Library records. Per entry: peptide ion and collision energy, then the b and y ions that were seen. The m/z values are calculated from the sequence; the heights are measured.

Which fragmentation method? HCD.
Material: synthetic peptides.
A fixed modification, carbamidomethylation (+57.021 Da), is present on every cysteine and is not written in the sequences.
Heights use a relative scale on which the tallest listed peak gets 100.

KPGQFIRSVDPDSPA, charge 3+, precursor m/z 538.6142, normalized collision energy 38
m/z 187.108; ab 100; id y2
m/z 226.155; ab 7; id b2
m/z 274.140; ab 7; id y3
m/z 283.176; ab 1; id b3
m/z 414.248; ab 1; id b7 2+
m/z 507.298; ab 3; id b9 2+
m/z 564.812; ab 53; id b10 2+
m/z 670.852; ab 27; id b12 2+
m/z 714.367; ab 12; id b13 2+
m/z 1128.616; ab 4; id b10
m/z 1203.600; ab 2; id y11

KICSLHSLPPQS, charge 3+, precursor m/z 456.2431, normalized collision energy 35
m/z 106.050; ab 62; id y1
m/z 234.108; ab 2; id y2
m/z 242.186; ab 4; id b2
m/z 331.161; ab 2; id y3
m/z 370.200; ab 31; id b6 2+
m/z 413.716; ab 100; id b7 2+
m/z 470.258; ab 100; id b8 2+
m/z 489.249; ab 2; id b4
m/z 518.784; ab 39; id b9 2+
m/z 567.310; ab 4; id b10 2+
m/z 602.333; ab 10; id b5
m/z 739.392; ab 6; id b6
m/z 826.424; ab 8; id b7
m/z 939.508; ab 23; id b8

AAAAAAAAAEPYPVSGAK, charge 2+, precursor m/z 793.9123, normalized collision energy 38
m/z 143.081; ab 37; id b2
m/z 147.113; ab 8; id y1
m/z 214.119; ab 87; id b3
m/z 218.150; ab 4; id y2
m/z 275.171; ab 10; id y3
m/z 285.156; ab 79; id b4
m/z 356.193; ab 64; id b5
m/z 362.203; ab 41; id y4
m/z 427.230; ab 44; id b6
m/z 461.272; ab 4; id y5
m/z 474.245; ab 1; id y9 2+
m/z 498.267; ab 21; id b7
m/z 545.282; ab 2; id y11 2+
m/z 558.325; ab 100; id y6
m/z 569.304; ab 7; id b8
m/z 640.341; ab 1; id b9
m/z 721.388; ab 8; id y7
m/z 818.441; ab 39; id y8
m/z 947.483; ab 5; id y9
m/z 1018.520; ab 7; id y10
m/z 1089.557; ab 6; id y11
m/z 1160.595; ab 5; id y12
m/z 1231.632; ab 3; id y13

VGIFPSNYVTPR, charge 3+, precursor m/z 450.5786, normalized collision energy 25
m/z 157.097; ab 42; id b2
m/z 175.119; ab 88; id y1
m/z 270.181; ab 99; id b3
m/z 272.172; ab 36; id y2
m/z 373.219; ab 51; id y3
m/z 467.243; ab 100; id y8 2+
m/z 472.288; ab 87; id y4
m/z 540.777; ab 39; id y9 2+
m/z 635.351; ab 32; id y5
m/z 749.394; ab 39; id y6

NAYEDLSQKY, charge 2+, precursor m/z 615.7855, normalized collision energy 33
m/z 182.081; ab 16; id y1
m/z 186.087; ab 100; id b2
m/z 310.176; ab 85; id y2
m/z 349.151; ab 67; id b3
m/z 438.235; ab 20; id y3
m/z 478.193; ab 6; id b4
m/z 523.245; ab 1; id y8 2+
m/z 525.267; ab 63; id y4
m/z 593.220; ab 6; id b5
m/z 638.351; ab 37; id y5
m/z 706.304; ab 4; id b6
m/z 753.378; ab 56; id y6
m/z 793.336; ab 2; id b7
m/z 882.420; ab 66; id y7
m/z 1045.484; ab 81; id y8
m/z 1116.521; ab 9; id y9

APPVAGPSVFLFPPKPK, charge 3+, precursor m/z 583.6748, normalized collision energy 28
m/z 147.113; ab 7; id y1
m/z 169.097; ab 34; id b2
m/z 244.166; ab 14; id y2
m/z 266.150; ab 3; id b3
m/z 283.687; ab 20; id y5 2+
m/z 357.221; ab 10; id y6 2+
m/z 365.218; ab 7; id b4
m/z 436.255; ab 7; id b5
m/z 469.313; ab 18; id y4
m/z 487.297; ab 6; id y8 2+
m/z 493.277; ab 6; id b6
m/z 566.366; ab 100; id y5
m/z 590.330; ab 6; id b7
m/z 657.384; ab 7; id y12 2+
m/z 677.362; ab 6; id b8
m/z 692.903; ab 24; id y13 2+
m/z 713.434; ab 45; id y6
m/z 742.437; ab 9; id y14 2+
m/z 776.430; ab 31; id b9
m/z 790.964; ab 89; id y15 2+
m/z 826.519; ab 23; id y7
m/z 839.490; ab 3; id y16 2+
m/z 923.499; ab 19; id b10
m/z 973.587; ab 12; id y8
m/z 1036.583; ab 12; id b11
m/z 1384.799; ab 3; id y13

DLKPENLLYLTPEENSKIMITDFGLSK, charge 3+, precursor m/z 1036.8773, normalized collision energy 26
m/z 147.113; ab 6; id y1
m/z 229.118; ab 4; id b2
m/z 234.145; ab 13; id y2
m/z 357.213; ab 15; id b3
m/z 404.250; ab 10; id y4
m/z 543.795; ab 5; id b9 2+
m/z 551.319; ab 22; id y5
m/z 583.309; ab 5; id b5
m/z 600.337; ab 2; id b10 2+
m/z 650.861; ab 4; id b11 2+
m/z 666.346; ab 5; id y6
m/z 670.368; ab 4; id y12 2+
m/z 697.352; ab 3; id b6
m/z 727.390; ab 5; id y13 2+
m/z 767.393; ab 17; id y7
m/z 791.911; ab 7; id y14 2+
m/z 810.436; ab 11; id b7
m/z 880.477; ab 9; id y8
m/z 904.959; ab 47; id y16 2+
m/z 923.520; ab 16; id b8
m/z 955.482; ab 33; id y17 2+
m/z 1011.518; ab 25; id y9
m/z 1012.024; ab 16; id y18 2+
m/z 1049.557; ab 9; id b18 2+
m/z 1086.583; ab 14; id b9
m/z 1093.556; ab 20; id y19 2+
m/z 1124.602; ab 22; id y10
m/z 1150.098; ab 17; id y20 2+
m/z 1199.667; ab 9; id b10
m/z 1206.640; ab 5; id y21 2+
m/z 1263.662; ab 8; id y22 2+
m/z 1279.656; ab 11; id b22 2+
m/z 1300.715; ab 16; id b11
m/z 1376.709; ab 100; id y24 2+
m/z 1808.910; ab 10; id y16

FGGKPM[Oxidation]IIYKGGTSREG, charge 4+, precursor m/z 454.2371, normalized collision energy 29
m/z 181.095; ab 1; id y3 2+
m/z 205.097; ab 4; id b2
m/z 262.119; ab 1; id b3
m/z 275.135; ab 1; id y5 2+
m/z 317.655; ab 1; id b6 2+
m/z 361.183; ab 1; id y3
m/z 374.197; ab 1; id b7 2+
m/z 394.216; ab 1; id y11 3+
m/z 396.204; ab 8; id y8 2+
m/z 448.215; ab 3; id y4
m/z 475.578; ab 10; id y13 3+
m/z 477.736; ab 5; id y9 2+
m/z 512.270; ab 1; id b9 2+
m/z 518.277; ab 4; id y14 3+
m/z 534.278; ab 3; id y10 2+
m/z 537.284; ab 12; id y15 3+
m/z 537.289; ab 12; id b15 3+
m/z 549.263; ab 2; id y5
m/z 556.291; ab 100; id y16 3+
m/z 590.820; ab 3; id y11 2+
m/z 606.284; ab 6; id y6
m/z 663.306; ab 33; id y7
m/z 712.864; ab 41; id y13 2+
m/z 747.386; ab 1; id b7
m/z 791.401; ab 6; id y8
m/z 860.470; ab 1; id b8
m/z 954.464; ab 4; id y9
m/z 1067.548; ab 1; id y10
m/z 1180.632; ab 1; id y11

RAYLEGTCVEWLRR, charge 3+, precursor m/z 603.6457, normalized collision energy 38
m/z 175.119; ab 100; id y1
m/z 222.656; ab 4; id y3 2+
m/z 228.146; ab 3; id b2
m/z 315.695; ab 36; id y4 2+
m/z 317.171; ab 6; id b5 2+
m/z 331.220; ab 2; id y2
m/z 345.682; ab 3; id b6 2+
m/z 380.217; ab 8; id y5 2+
m/z 391.209; ab 12; id b3
m/z 396.206; ab 5; id b7 2+
m/z 429.751; ab 5; id y6 2+
m/z 444.304; ab 6; id y3
m/z 504.293; ab 29; id b4
m/z 509.766; ab 6; id y7 2+
m/z 560.290; ab 4; id y8 2+
m/z 588.801; ab 27; id y9 2+
m/z 630.383; ab 11; id y4
m/z 633.336; ab 34; id b5
m/z 653.322; ab 9; id y10 2+
m/z 690.357; ab 33; id b6
m/z 709.864; ab 13; id y11 2+
m/z 759.426; ab 11; id y5
m/z 791.396; ab 45; id y12 2+
m/z 791.405; ab 45; id b7
m/z 817.909; ab 10; id b13 2+
m/z 826.914; ab 50; id y13 2+
m/z 858.494; ab 6; id y6
m/z 951.435; ab 16; id b8
m/z 1050.504; ab 4; id b9
m/z 1179.546; ab 14; id b10

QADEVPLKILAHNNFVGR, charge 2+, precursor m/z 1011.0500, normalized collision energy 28
m/z 175.119; ab 8; id y1
m/z 444.173; ab 45; id b4
m/z 543.241; ab 34; id b5
m/z 634.865; ab 9; id y11 2+
m/z 739.933; ab 100; id y13 2+
m/z 789.467; ab 30; id y14 2+
m/z 843.422; ab 26; id y7
m/z 911.502; ab 24; id y16 2+
m/z 914.459; ab 31; id y8
m/z 994.557; ab 40; id b9
m/z 1027.543; ab 48; id y9
m/z 1140.627; ab 51; id y10
m/z 1268.722; ab 12; id y11
m/z 1478.859; ab 98; id y13

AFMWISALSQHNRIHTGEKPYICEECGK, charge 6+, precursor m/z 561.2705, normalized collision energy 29
m/z 147.113; ab 28; id y1
m/z 204.134; ab 15; id y2
m/z 219.113; ab 100; id b2
m/z 350.153; ab 75; id b3
m/z 364.165; ab 20; id y3
m/z 391.644; ab 7; id y6 2+
m/z 493.208; ab 16; id y4
m/z 536.233; ab 65; id b4
m/z 578.244; ab 22; id y9 2+
m/z 598.307; ab 18; id b15 3+
m/z 649.317; ab 24; id b5
m/z 697.663; ab 17; id y17 3+
m/z 743.349; ab 29; id y18 3+
m/z 782.281; ab 38; id y6
m/z 815.046; ab 40; id y20 3+
m/z 852.741; ab 24; id y21 3+
m/z 895.365; ab 12; id y7
m/z 905.431; ab 22; id y23 3+
m/z 1155.481; ab 12; id y9

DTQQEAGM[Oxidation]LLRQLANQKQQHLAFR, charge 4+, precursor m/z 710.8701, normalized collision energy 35
m/z 175.119; ab 100; id y1
m/z 217.082; ab 64; id b2
m/z 322.187; ab 36; id y2
m/z 345.140; ab 28; id b3
m/z 393.224; ab 55; id y3
m/z 450.246; ab 17; id y7 2+
m/z 473.199; ab 20; id b4
m/z 506.309; ab 40; id y4
m/z 514.293; ab 33; id y8 2+
m/z 578.323; ab 15; id y9 2+
m/z 579.992; ab 12; id y14 3+
m/z 602.242; ab 12; id b5
m/z 617.687; ab 10; id y15 3+
m/z 635.344; ab 27; id y10 2+
m/z 643.367; ab 71; id y5
m/z 655.382; ab 16; id y16 3+
m/z 670.863; ab 34; id y11 2+
m/z 704.393; ab 11; id y17 3+
m/z 723.401; ab 57; id y18 3+
m/z 727.405; ab 46; id y12 2+
m/z 747.080; ab 87; id y19 3+
m/z 771.426; ab 74; id y6
m/z 790.094; ab 86; id y20 3+
m/z 791.434; ab 39; id y13 2+
m/z 832.780; ab 46; id y21 3+
m/z 869.485; ab 22; id y14 2+
m/z 875.466; ab 10; id y22 3+
m/z 899.485; ab 78; id y7
m/z 926.027; ab 7; id y15 2+
m/z 982.569; ab 12; id y16 2+
m/z 1027.580; ab 22; id y8
m/z 1084.597; ab 10; id y18 2+
m/z 1120.116; ab 6; id y19 2+
m/z 1155.638; ab 6; id y9
m/z 1184.637; ab 7; id y20 2+
m/z 1269.681; ab 6; id y10

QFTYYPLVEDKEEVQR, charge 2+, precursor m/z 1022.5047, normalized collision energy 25
m/z 175.119; ab 4; id y1
m/z 276.134; ab 14; id b2
m/z 303.178; ab 3; id y2
m/z 377.182; ab 12; id b3
m/z 402.246; ab 4; id y3
m/z 531.289; ab 5; id y4
m/z 540.245; ab 10; id b4
m/z 566.286; ab 1; id y9 2+
m/z 622.828; ab 1; id y10 2+
m/z 660.331; ab 3; id y5
m/z 671.354; ab 20; id y11 2+
m/z 703.309; ab 16; id b5
m/z 752.886; ab 13; id y12 2+
m/z 788.426; ab 12; id y6
m/z 800.361; ab 1; id b6
m/z 834.417; ab 8; id y13 2+
m/z 884.941; ab 16; id y14 2+
m/z 903.453; ab 6; id y7
m/z 913.445; ab 2; id b7
m/z 958.475; ab 3; id y15 2+
m/z 1012.514; ab 3; id b8
m/z 1032.496; ab 17; id y8
m/z 1131.564; ab 9; id y9
m/z 1141.556; ab 2; id b9
m/z 1244.648; ab 5; id y10
m/z 1256.583; ab 1; id b10
m/z 1341.701; ab 100; id y11
m/z 1504.764; ab 20; id y12
m/z 1513.721; ab 1; id b12
m/z 1642.764; ab 1; id b13
m/z 1667.828; ab 6; id y13
m/z 1741.832; ab 1; id b14
m/z 1768.875; ab 6; id y14
m/z 1869.891; ab 1; id b15